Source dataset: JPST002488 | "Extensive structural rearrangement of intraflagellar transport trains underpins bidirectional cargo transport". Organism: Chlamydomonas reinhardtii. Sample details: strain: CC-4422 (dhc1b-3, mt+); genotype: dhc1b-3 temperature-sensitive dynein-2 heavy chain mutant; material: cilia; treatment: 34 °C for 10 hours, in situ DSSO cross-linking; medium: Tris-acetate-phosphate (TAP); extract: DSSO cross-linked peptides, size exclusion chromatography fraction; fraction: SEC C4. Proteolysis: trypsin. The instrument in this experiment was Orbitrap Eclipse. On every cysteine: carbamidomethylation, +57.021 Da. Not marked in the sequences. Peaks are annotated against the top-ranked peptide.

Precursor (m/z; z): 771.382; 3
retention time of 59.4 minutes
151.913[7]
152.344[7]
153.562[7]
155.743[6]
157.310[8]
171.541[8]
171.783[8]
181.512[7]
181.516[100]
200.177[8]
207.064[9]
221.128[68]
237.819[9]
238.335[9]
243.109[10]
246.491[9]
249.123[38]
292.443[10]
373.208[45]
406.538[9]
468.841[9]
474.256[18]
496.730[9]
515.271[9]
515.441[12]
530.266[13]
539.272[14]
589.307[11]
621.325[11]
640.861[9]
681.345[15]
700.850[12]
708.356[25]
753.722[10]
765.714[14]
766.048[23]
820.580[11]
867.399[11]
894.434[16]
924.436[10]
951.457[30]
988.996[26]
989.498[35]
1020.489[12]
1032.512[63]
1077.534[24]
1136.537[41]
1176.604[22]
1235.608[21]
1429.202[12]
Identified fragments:
373.208,y3 +PEK
474.256,y4 +T
621.325,y5 +F
708.356,y6 +S
894.434,y7 +W
951.457,y8 +G
1136.537,y10 +GQ
1235.608,y11 +V
988.996,y17^2
1032.512,y18^2 +S
249.123,b2 +TF
867.399,b7
1077.534,b9 +PI
539.272,b9^2
1176.604,b10 +V
681.345,b12^2 +GQ
530.266,b9-H2O^2
700.850,b13-H2O^2
221.128,a2
765.714,precursor-NH3^3
243.109,internal GQG
766.048,precursor-NH3^3 13C
989.498,y17^2 13C
Candidates:
1. TFSPDRYPIVGQGWSFTPEK, near certain, 99%
Modifications: none | Backbone bonds with an ion: 11 of 19 | From protein: Uncharacterized protein (CHLRE_04g216000v5, A0A2K3DTQ6) | Residues: 492-511 | Species: Chlamydomonas reinhardtii | Stretches of unproven order: T1-F2, P4-Y7, P8-I9, G11-Q12, P18-K20